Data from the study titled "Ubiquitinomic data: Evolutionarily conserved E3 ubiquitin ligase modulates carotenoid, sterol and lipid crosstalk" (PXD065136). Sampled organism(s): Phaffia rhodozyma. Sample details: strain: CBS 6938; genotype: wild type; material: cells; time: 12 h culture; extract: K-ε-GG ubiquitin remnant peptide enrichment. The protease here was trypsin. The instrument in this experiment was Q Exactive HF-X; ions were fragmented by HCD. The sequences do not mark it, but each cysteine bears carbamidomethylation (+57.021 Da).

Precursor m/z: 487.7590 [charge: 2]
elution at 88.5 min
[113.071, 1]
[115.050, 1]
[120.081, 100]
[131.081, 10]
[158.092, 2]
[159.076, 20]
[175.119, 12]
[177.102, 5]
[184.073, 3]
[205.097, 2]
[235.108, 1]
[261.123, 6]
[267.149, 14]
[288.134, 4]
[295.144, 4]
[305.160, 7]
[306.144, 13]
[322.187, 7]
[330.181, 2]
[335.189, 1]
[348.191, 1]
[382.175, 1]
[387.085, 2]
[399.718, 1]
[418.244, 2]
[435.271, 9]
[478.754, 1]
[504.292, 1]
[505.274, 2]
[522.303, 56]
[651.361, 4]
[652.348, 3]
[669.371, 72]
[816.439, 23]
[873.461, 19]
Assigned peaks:
175.119	y1+
322.187	y2+
435.271	y3+
522.303	y4+
669.371	y5+
335.189	y5++
816.439	y6+
873.461	y7+
159.076	b2+
306.144	b3+
158.092	y1-NH3+
305.160	y2-NH3+
418.244	y3-NH3+
504.292	y4-H2O+
505.274	y4-NH3+
651.361	y5-H2O+
652.348	y5-NH3+
399.718	y6-H2O++
288.134	b3-H2O+
131.081	a2+
478.754	precursor-H2O++
177.102	internal GF-CO
205.097	internal GF
235.108	internal FS
267.149	internal FF-CO
295.144	internal FF
330.181	internal FSL-H2O
348.191	internal FSL
382.175	internal FFS
120.081	immonium F
Sequence: TGFFSLFR
Conf.: secure, 99%
Modified residues: none; Chemical formula: C48H67N11O11; Calculated mass: 973.5022 Da; Mass error: +1.3 ppm; Explained intensity: 97%; From protein: Tuberin-Rap/ran-GTPase-activating protein (A0A0F7SYF7); Protein's organism: Phaffia rhodozyma; Order not shown by the fragments: none